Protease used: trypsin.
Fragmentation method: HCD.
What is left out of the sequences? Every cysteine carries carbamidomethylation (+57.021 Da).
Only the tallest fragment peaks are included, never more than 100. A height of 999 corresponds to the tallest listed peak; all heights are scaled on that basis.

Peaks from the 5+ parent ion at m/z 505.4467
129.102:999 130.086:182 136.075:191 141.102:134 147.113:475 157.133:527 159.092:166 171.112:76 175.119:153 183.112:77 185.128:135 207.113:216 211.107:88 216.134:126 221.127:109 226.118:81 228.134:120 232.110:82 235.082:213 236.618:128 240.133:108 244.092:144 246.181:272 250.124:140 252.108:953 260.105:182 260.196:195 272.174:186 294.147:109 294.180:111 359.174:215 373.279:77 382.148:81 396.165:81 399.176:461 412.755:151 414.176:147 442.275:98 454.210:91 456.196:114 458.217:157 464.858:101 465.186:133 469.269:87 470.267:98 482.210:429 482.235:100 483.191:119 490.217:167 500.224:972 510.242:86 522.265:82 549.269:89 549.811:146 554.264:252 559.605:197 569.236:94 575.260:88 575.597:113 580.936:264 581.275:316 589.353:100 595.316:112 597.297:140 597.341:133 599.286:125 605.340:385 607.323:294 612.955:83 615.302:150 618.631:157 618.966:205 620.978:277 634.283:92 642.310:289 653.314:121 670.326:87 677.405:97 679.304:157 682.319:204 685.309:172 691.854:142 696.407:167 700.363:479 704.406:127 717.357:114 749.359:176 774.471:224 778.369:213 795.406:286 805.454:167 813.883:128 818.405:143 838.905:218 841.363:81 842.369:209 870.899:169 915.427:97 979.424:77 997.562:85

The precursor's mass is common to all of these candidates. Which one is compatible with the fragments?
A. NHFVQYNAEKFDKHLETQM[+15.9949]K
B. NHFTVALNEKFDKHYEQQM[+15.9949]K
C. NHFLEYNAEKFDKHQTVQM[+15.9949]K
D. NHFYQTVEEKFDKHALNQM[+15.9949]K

B
Matching b and y ions: 4 for A, 19 for B, 4 for C and 5 for D.

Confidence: very high
Annotated peaks:
147.113,y1
294.147,y2
679.304,y5
842.369,y6
979.424,y7
490.217,y7^2+
554.264,y8^2+
685.309,y10^2+
749.359,y11^2+
813.883,y12^2+
870.899,y13^2+
580.936,y13^3+
618.631,y14^3+
642.310,y15^3+
252.108,b2
399.176,b3
500.224,b4
599.286,b5
670.326,b6
129.102,y1-18
130.086,y1-17
778.369,y6-64
915.427,y7-64
458.217,y7-64^2+
522.265,y8-64^2+
653.314,y10-64^2+
717.357,y11-64^2+
838.905,y13-64^2+
235.082,b2-17
382.148,b3-17
482.210,b4-18
581.275,b5-18
136.075,Imm-Y
618.966,y14^3+ iso1